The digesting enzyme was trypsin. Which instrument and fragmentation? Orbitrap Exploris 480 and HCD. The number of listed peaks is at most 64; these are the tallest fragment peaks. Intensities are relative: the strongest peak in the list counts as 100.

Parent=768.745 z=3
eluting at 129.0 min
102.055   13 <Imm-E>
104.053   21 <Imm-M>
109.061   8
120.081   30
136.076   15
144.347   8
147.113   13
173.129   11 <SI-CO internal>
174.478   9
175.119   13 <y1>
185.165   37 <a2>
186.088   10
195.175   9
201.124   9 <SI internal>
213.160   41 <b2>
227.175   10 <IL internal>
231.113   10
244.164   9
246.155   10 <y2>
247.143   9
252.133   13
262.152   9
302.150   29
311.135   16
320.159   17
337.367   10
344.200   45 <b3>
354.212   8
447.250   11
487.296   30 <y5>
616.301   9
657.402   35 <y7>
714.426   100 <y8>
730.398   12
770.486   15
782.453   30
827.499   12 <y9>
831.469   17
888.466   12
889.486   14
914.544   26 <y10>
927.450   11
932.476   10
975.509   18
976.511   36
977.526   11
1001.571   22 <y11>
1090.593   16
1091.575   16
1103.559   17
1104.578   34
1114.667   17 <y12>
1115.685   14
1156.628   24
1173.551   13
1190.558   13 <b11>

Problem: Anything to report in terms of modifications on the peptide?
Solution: The answer is no.

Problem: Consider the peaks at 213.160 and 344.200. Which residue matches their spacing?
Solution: The match is methionine (M): gap 131.040, residue mass 131.040.

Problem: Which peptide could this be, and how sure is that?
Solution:
1. IVMMPMEASSILSSLGGIGAIAR (99%)

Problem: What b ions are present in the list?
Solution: b2, b3 and b11.

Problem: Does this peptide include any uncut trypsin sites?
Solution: There are none.

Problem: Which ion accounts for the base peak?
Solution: m/z 714.426 is identified as y8, representing the last 8 residues (GGIGAIAR), charge 1+.